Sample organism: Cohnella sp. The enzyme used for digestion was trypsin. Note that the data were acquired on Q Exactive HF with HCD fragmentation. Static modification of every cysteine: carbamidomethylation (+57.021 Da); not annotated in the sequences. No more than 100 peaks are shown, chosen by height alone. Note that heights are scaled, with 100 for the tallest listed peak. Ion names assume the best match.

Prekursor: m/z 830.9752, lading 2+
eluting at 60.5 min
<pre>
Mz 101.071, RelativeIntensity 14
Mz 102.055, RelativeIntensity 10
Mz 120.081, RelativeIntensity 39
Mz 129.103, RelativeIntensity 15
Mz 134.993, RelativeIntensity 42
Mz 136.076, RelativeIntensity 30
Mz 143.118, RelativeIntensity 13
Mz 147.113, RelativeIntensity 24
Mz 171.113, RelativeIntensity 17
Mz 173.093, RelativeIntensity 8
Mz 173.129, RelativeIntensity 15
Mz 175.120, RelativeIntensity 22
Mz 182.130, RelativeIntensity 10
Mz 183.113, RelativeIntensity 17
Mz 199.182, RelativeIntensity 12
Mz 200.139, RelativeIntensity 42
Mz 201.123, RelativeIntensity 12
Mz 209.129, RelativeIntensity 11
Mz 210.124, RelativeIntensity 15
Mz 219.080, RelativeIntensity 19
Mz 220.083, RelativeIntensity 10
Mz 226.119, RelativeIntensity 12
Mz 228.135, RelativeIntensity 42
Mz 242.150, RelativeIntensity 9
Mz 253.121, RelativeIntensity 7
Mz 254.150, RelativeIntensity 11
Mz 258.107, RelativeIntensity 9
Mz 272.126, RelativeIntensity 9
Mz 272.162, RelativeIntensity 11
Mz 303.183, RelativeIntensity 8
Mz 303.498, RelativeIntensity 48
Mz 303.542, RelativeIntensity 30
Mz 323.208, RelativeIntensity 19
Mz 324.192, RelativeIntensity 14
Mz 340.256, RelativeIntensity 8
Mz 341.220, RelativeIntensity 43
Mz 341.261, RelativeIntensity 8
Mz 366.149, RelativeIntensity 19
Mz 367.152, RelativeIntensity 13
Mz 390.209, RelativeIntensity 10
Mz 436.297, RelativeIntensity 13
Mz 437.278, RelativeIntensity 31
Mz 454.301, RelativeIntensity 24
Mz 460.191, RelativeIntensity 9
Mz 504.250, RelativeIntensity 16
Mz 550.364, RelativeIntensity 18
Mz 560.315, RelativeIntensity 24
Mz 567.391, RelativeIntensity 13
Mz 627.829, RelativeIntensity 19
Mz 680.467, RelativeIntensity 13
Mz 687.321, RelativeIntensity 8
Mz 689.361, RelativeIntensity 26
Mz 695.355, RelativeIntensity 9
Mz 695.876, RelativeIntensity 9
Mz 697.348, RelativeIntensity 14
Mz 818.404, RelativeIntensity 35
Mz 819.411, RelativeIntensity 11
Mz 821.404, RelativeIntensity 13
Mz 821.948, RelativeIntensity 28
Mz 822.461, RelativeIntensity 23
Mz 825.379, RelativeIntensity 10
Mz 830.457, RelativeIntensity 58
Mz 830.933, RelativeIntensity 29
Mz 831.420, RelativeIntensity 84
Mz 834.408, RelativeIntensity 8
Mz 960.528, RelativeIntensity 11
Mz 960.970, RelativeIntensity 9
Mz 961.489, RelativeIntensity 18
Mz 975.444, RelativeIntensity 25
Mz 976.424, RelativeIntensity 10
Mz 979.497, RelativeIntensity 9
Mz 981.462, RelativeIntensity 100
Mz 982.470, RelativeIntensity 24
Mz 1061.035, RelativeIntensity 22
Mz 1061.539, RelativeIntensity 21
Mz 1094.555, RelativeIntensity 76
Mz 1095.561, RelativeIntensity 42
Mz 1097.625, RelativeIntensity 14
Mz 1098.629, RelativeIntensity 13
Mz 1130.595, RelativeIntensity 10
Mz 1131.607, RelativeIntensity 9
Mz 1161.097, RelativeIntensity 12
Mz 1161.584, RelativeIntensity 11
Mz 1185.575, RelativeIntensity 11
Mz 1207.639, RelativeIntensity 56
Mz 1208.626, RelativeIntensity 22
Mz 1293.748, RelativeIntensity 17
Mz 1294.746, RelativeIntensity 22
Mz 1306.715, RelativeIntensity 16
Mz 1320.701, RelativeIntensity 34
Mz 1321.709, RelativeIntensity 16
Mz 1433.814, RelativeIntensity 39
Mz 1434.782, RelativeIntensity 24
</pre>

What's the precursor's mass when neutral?
1659.936 Da, the result of (m/z minus 1.00728) times 2.

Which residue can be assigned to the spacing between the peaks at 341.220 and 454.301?
Here the gap is 113.081, a match for leucine or isoleucine (L/I) with its residue mass of 113.084.

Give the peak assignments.
175.12 → y1+ +R
303.18 → y2+ +Q
390.21 → y3+ +S
560.32 → y5+ +GL
689.36 → y6+ +E
818.40 → y7+ +E
981.46 → y8+ +Y
1094.56 → y9+ +L
1207.64 → y10+ +L
1320.70 → y11+ +L
1433.81 → y12+ +L
228.14 → b2+ +QV
341.22 → b3+ +L
454.30 → b4+ +L
567.39 → b5+ +L
680.47 → b6+ +L
210.12 → b2-H2O+
323.21 → b3-H2O+
324.19 → b3-NH3+
436.30 → b4-H2O+
437.28 → b4-NH3+
550.36 → b5-NH3+
101.07 → a1+
200.14 → a2+
821.95 → p-H2O++
822.46 → p-NH3++
143.12 → int. GL-CO
171.11 → int. GL
173.13 → int. LS-CO
183.11 → int. LS-H2O
201.12 → int. LS
102.06 → immonium E
136.08 → immonium Y
819.41 → y7+ isotope
982.47 → y8+ isotope
1095.56 → y9+ isotope
1321.71 → y11+ isotope

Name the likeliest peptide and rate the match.
QVLLLLYEEGLSQR
Estimated confidence: very likely

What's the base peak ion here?
What appears at m/z 981.462 is y8+, namely the last 8 residues (YEEGLSQR), charge 1+.

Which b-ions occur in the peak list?
b2, b3, b4, b5 and b6.

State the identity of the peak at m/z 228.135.
Ion: b2+. m/z: 228.135. Corresponds to the first 2 residues (QV), charge 1+.